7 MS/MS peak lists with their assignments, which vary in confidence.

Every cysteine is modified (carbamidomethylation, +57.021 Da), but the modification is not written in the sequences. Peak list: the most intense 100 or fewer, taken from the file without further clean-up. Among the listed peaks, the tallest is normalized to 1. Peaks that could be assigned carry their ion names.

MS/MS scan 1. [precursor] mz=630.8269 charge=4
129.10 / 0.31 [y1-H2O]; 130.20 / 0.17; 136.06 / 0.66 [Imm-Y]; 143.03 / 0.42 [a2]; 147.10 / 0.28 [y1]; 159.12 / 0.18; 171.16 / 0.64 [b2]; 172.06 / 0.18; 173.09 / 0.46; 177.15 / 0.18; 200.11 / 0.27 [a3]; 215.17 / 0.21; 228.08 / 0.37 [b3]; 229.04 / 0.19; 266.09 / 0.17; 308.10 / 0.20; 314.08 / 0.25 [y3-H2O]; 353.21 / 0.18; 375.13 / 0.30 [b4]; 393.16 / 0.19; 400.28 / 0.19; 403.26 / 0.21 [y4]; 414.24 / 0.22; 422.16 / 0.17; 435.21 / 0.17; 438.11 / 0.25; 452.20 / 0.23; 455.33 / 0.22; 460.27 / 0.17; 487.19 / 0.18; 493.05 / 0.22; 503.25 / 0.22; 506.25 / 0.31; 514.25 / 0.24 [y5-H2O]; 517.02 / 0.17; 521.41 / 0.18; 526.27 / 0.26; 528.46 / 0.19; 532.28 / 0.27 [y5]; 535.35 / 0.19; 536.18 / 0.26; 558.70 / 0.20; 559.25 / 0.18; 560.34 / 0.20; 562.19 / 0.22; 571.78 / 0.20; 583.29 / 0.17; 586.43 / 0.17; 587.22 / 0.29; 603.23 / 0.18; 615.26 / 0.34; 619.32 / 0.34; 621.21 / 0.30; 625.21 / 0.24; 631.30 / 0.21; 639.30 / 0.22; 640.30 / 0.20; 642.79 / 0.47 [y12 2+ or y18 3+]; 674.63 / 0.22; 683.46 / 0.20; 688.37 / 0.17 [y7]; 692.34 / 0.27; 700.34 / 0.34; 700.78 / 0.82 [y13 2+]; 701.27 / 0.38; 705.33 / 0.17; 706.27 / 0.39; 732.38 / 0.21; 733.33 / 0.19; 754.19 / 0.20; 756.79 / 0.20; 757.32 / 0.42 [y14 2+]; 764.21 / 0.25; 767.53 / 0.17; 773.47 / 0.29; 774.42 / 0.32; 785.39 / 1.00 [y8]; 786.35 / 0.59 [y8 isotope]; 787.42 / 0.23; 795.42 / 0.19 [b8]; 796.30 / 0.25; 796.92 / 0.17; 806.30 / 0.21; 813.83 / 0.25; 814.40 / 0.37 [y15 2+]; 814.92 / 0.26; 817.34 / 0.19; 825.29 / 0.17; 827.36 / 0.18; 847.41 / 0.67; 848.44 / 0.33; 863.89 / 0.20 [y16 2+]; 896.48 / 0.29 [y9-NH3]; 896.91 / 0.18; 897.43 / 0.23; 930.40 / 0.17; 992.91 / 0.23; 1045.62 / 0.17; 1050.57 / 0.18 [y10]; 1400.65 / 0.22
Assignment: AVGFYGSLVNIN(+0.98)AYHQPGVEAGKK
Confidence in the match: high, 90%
Lower-ranked matches: AVGFYGSLVN(+0.98)INAYHQPGVEAGKK, very low, 5%
Chemical formula: C115H174N30O34

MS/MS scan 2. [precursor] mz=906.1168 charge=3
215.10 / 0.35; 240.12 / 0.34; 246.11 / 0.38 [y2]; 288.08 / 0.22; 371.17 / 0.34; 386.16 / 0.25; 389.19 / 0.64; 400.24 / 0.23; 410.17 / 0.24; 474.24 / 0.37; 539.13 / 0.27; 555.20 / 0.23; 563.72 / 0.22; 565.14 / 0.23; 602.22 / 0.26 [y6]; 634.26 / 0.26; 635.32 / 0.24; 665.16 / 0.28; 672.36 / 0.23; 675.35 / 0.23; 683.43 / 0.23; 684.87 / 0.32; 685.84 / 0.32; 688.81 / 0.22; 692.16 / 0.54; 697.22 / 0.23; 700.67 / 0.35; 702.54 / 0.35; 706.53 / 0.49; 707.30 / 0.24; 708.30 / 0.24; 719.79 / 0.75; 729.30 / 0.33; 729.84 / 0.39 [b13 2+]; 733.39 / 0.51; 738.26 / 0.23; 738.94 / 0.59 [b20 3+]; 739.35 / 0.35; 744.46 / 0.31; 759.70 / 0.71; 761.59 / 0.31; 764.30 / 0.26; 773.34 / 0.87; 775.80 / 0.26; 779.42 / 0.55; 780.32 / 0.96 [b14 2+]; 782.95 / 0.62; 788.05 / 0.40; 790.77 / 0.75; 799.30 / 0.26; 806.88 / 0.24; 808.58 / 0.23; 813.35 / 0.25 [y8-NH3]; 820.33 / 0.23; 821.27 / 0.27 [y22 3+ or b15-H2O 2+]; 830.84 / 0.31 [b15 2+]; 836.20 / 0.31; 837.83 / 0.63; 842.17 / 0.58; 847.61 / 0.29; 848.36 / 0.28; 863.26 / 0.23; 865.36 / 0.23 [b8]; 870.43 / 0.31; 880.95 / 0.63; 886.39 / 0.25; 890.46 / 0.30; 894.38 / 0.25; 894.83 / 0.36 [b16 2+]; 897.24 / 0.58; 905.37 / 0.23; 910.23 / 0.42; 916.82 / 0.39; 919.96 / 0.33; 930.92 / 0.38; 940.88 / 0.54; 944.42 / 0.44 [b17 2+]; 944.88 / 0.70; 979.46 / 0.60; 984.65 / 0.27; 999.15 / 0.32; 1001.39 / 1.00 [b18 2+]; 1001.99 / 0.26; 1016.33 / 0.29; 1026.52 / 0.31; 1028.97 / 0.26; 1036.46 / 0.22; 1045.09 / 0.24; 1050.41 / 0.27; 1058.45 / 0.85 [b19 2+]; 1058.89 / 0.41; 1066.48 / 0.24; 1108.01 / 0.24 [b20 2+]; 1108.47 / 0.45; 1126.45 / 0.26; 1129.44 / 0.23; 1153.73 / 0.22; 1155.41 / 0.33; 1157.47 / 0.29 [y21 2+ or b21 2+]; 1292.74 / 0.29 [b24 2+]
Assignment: SAPFSM(+15.99)IDREHAVTTQVNNVVGTLN
Confidence in the match: very high, 99%
Chemical formula: C115H186N34O40S

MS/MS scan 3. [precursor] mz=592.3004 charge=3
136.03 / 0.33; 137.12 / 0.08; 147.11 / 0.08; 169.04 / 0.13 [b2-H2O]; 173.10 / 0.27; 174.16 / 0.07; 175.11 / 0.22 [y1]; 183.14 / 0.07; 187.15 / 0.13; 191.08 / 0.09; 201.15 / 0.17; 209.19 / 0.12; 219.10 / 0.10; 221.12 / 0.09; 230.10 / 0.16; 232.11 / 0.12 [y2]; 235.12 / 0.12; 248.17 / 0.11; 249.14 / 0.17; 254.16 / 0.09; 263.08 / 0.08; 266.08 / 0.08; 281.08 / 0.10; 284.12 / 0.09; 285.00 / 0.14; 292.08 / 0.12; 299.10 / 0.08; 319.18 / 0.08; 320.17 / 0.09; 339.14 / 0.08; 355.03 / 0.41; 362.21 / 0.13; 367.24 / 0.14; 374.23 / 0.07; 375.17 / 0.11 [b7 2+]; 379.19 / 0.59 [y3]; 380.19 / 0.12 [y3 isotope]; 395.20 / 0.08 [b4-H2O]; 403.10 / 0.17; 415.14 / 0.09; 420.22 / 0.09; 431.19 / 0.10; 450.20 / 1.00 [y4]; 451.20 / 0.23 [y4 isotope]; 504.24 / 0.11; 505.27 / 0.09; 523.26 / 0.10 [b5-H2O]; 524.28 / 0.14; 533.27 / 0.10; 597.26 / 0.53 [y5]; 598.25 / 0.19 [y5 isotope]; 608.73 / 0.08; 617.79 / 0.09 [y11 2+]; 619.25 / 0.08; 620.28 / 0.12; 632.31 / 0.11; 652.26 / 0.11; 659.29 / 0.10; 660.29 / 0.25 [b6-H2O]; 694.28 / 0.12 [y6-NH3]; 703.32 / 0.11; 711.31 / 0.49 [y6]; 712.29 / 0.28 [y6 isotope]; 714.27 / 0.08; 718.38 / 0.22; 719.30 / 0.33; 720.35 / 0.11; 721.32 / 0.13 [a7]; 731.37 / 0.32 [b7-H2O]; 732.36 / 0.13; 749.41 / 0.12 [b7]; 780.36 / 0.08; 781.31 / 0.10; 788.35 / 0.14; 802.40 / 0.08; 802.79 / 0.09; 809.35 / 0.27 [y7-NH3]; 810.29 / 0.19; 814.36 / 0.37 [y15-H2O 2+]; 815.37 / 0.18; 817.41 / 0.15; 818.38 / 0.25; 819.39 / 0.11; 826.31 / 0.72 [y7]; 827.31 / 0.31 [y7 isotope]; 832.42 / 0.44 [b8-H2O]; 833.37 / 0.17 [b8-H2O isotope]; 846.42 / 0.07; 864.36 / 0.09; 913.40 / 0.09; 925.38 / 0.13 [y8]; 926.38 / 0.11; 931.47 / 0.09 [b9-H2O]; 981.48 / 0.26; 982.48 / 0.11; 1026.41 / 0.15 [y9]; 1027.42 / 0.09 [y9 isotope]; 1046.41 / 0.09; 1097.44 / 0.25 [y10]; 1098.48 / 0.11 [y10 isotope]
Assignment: EGIIQHATVN(+0.98)NFAFGR
Confidence in the match: moderate, 75%
Lower-ranked matches: EGIIQHATVNN(+0.98)FAFGR, very low, 25%

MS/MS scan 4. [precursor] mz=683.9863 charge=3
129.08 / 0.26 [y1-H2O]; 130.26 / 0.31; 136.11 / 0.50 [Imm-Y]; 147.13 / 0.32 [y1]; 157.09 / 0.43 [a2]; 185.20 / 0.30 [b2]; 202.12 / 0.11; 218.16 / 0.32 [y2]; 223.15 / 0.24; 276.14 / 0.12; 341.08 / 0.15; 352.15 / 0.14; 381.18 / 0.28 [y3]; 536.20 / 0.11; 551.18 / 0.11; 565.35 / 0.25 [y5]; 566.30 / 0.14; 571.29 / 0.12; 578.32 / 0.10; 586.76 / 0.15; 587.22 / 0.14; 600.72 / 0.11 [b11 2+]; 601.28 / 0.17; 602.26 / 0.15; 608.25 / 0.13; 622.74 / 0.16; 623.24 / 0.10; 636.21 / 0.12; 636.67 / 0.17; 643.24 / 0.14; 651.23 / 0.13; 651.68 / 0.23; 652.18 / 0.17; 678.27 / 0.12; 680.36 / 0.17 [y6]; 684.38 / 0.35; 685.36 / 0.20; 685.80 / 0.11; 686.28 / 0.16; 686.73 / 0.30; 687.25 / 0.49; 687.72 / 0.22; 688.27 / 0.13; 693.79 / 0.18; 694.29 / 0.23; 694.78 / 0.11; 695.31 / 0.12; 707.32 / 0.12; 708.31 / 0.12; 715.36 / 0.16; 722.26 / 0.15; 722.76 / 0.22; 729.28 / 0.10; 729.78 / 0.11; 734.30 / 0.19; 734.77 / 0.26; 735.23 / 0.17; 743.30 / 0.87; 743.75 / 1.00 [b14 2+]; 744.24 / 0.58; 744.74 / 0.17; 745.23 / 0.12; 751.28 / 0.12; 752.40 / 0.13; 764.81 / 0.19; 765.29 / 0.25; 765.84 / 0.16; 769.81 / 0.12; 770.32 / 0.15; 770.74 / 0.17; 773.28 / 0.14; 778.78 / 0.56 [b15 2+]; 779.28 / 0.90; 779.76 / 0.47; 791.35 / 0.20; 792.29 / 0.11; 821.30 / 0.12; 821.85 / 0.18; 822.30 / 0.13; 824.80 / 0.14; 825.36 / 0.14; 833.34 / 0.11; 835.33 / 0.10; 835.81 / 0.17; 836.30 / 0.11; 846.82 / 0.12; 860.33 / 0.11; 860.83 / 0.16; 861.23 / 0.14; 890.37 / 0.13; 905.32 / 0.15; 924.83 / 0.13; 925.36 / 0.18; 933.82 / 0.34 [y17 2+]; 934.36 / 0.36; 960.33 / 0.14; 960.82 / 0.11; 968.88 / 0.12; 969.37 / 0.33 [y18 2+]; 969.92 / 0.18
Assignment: LASNYDAVAQEAVDAIYAK with a calcium ion in place of two protons (+37.947 Da) (unlocalised)
Confidence in the match: high, 90%

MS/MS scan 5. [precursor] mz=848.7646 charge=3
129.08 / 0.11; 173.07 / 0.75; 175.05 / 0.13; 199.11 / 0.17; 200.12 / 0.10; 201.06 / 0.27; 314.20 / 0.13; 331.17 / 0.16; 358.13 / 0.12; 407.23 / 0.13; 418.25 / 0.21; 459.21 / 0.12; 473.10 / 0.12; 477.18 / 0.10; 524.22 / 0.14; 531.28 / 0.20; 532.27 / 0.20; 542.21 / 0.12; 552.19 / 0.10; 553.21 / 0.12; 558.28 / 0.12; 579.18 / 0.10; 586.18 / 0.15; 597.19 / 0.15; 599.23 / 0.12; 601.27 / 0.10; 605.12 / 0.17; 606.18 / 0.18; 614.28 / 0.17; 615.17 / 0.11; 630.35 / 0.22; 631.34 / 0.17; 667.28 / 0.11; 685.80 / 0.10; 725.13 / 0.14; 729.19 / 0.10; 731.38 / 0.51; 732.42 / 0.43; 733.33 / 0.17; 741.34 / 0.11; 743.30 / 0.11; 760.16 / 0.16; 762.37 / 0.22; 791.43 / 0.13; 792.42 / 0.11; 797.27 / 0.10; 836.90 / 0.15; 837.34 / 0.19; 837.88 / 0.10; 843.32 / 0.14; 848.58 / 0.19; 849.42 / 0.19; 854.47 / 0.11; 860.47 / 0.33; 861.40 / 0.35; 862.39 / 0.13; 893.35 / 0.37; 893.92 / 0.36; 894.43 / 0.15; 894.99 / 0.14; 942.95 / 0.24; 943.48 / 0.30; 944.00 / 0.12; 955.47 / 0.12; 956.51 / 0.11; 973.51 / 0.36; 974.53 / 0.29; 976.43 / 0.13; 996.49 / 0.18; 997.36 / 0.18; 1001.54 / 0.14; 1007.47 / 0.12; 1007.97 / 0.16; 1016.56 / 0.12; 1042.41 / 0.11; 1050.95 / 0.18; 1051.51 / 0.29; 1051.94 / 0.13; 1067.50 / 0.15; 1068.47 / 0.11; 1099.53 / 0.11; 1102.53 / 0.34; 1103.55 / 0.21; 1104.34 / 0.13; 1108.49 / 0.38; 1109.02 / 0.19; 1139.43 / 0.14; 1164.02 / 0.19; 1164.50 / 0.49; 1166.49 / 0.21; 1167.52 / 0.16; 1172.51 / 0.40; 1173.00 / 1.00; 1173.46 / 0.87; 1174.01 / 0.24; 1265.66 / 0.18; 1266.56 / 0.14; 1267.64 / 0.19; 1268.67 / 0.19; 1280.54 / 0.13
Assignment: none found

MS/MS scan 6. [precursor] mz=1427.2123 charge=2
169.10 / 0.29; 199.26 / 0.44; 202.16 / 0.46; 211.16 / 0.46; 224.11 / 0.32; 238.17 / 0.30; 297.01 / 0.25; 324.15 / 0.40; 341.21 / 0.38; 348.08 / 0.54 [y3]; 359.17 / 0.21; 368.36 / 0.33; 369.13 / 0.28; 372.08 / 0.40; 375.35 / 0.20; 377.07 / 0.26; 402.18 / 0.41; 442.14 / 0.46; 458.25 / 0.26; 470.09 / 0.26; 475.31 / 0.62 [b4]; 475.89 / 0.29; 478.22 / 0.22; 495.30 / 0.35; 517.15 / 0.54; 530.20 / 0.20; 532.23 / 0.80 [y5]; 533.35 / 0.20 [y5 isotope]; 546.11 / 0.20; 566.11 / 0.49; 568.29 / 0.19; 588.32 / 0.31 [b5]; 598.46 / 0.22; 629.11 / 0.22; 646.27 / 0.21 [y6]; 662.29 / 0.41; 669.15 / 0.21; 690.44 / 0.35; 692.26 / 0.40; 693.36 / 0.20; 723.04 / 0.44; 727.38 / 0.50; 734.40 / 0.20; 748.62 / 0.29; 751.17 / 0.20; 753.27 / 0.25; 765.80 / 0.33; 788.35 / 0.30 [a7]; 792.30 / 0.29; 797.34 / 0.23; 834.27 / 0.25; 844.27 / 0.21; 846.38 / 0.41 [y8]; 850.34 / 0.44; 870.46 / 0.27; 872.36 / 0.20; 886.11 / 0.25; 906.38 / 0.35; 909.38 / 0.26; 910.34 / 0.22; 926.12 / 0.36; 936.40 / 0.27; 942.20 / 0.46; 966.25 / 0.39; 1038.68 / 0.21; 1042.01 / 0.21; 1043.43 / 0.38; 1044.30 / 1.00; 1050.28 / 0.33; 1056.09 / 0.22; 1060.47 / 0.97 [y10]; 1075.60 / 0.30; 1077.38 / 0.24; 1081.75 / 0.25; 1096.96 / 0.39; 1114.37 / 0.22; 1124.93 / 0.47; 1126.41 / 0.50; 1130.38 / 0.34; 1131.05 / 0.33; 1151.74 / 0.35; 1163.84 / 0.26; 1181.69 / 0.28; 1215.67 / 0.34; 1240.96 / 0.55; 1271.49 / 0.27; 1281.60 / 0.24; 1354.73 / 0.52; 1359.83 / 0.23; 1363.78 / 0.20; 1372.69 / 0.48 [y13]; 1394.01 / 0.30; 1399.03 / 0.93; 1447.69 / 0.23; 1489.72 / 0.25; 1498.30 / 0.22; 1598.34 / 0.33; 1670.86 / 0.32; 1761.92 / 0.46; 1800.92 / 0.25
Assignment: TYLPIIN(+0.98)GEYTNTAQIVDSLNPSNSK
Confidence in the match: low, 50%
Lower-ranked matches: TYLPIINGEYTN(+0.98)TAQIVDSLNPSNSK, very low, 20%; other, very low, 30%

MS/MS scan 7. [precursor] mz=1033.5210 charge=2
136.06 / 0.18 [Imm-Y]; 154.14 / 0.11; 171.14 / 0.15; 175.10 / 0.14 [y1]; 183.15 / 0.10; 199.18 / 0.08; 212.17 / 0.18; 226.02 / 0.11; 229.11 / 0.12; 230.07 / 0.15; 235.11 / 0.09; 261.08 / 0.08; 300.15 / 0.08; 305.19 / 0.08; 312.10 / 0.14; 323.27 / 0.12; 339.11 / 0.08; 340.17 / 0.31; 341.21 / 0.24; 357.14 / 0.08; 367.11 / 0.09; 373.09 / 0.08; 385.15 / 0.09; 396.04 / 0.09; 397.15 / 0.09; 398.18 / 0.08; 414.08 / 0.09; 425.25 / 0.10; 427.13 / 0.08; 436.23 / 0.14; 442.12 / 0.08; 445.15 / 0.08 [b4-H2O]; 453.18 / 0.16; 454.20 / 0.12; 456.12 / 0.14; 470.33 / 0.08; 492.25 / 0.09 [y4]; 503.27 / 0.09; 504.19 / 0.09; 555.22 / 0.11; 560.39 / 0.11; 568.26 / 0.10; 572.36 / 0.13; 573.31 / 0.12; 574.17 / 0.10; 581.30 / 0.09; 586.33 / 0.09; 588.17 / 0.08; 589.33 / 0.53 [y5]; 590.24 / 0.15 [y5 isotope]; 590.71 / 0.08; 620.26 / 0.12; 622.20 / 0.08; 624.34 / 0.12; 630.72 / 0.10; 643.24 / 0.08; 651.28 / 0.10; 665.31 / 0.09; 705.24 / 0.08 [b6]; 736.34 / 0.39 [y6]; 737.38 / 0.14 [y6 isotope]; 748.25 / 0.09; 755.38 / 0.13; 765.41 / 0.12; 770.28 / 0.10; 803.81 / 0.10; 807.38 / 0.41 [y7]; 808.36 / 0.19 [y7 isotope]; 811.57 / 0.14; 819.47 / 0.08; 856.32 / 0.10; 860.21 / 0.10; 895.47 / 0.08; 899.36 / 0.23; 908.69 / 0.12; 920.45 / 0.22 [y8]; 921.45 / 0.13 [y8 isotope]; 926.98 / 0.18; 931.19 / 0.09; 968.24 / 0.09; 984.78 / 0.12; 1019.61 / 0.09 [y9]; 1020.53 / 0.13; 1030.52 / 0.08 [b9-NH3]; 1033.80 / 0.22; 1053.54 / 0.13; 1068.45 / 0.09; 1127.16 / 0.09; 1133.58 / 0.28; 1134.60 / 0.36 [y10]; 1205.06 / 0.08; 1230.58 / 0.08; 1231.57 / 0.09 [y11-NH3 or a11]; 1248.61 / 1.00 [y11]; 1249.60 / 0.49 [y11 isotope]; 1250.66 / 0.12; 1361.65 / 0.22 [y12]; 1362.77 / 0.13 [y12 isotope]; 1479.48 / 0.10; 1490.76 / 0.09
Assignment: SDYPNQINN(+0.98)VLAFPGIFR
Confidence in the match: low, 45%
Lower-ranked matches: SDYPNQIN(+0.98)NVLAFPGIFR, low, 40%

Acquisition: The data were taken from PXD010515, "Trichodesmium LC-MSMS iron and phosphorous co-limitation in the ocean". The biological material was derived from Trichodesmium erythraeum IMS101. Sample conditions: strain: IMS101. Proteolysis was carried out with trypsin. The instrument was Orbitrap Fusion. Low-resolution MS/MS; allow 0.5 m/z on fragment masses.